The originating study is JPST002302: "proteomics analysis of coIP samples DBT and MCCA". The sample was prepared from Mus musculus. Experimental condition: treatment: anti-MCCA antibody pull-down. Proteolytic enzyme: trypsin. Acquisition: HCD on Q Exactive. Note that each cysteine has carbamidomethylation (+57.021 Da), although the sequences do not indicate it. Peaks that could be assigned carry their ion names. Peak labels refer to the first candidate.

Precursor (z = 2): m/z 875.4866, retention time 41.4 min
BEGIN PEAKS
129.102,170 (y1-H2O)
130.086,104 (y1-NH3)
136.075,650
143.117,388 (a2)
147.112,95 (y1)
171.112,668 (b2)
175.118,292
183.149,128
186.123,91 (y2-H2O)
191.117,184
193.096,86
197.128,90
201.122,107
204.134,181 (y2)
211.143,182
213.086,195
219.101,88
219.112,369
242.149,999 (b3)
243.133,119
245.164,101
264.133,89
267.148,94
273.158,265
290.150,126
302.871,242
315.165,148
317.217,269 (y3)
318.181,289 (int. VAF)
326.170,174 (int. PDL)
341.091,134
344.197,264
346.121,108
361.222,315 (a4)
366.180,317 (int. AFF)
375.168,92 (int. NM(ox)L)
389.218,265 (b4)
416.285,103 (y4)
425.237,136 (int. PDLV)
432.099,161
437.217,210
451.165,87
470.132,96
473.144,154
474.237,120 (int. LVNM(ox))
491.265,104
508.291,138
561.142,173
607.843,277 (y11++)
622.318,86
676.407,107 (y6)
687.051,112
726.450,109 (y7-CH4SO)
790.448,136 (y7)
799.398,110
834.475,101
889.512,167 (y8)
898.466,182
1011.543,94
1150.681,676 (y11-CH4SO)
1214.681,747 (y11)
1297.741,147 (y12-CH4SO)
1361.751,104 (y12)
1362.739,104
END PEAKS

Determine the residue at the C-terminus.
Lysine, symbol K.

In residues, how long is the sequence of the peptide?
Peptide length = 16 residues.

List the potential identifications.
{"AVAFFPDLVNM(ox)LVLGK": 0.99}